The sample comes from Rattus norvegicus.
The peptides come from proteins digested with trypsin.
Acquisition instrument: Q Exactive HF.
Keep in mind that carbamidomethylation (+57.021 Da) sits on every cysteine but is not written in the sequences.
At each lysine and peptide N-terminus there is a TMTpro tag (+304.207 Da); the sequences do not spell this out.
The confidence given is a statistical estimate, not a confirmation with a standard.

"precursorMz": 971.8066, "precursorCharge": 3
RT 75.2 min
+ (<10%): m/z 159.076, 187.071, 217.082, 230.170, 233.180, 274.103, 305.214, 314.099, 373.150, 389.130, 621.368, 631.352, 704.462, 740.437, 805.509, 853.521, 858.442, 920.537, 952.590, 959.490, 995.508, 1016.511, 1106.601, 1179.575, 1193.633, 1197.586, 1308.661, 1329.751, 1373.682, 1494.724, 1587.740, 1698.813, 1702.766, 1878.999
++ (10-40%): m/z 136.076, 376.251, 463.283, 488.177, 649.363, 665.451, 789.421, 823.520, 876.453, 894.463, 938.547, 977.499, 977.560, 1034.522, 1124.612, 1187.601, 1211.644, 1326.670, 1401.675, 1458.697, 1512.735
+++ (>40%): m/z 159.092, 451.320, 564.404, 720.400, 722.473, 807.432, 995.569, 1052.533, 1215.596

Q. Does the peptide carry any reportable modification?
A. No, nothing to report.

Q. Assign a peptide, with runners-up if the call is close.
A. ASWASSTGYWGEDSEGDTGTIK
Chance of being right: 99%

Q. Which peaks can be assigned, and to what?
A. 136.076 [Y immonium] | 159.076 [internal-AS] | 159.092 [W immonium] | 187.071 [internal-GE] | 217.082 [internal-SE] | 274.103 [internal-SEG] | 305.214 [whole tag] | 373.150 [internal-WGE] | 376.251 [b1] | 389.130 [internal-GEDS] | 451.320 [y1] | 463.283 [b2] | 488.177 [internal-WGED] | 564.404 [y2] | 621.368 [a3] | 631.352 [b3-H2O] | 649.363 [b3] | 665.451 [y3] | 704.462 [y4-H2O] | 720.400 [b4] | 722.473 [y4] | 789.421 [b5-H2O] | 805.509 [y5-H2O] | 807.432 [b5] | 823.520 [y5] | 876.453 [b6-H2O] | 894.463 [b6] | 920.537 [y6-H2O] | 938.547 [y6] | 977.499 [b7-H2O] | 977.560 [y7-H2O] | 995.508 [b7] | 995.569 [y7] | 1034.522 [b8-H2O] | 1052.533 [b8] | 1106.601 [y8-H2O] | 1124.612 [y8] | 1187.601 [a9] | 1193.633 [y9-H2O] | 1197.586 [b9-H2O] | 1211.644 [y9] | 1215.596 [b9] | 1308.661 [y10-H2O] | 1326.670 [y10] | 1373.682 [a10] | 1401.675 [b10] | 1458.697 [b11] | 1494.724 [y12-H2O] | 1512.735 [y12] | 1587.740 [b12] | 1698.813 [y13] | 1702.766 [b13]

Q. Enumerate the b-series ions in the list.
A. b1, b2, b3, b4, b5, b6, b7, b8, b9, b10, b11, b12 and b13.

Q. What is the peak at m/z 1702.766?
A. m/z: 1702.766 | Ion: b13 | Description: the first 13 residues (ASWASSTGYWGED), charge 1+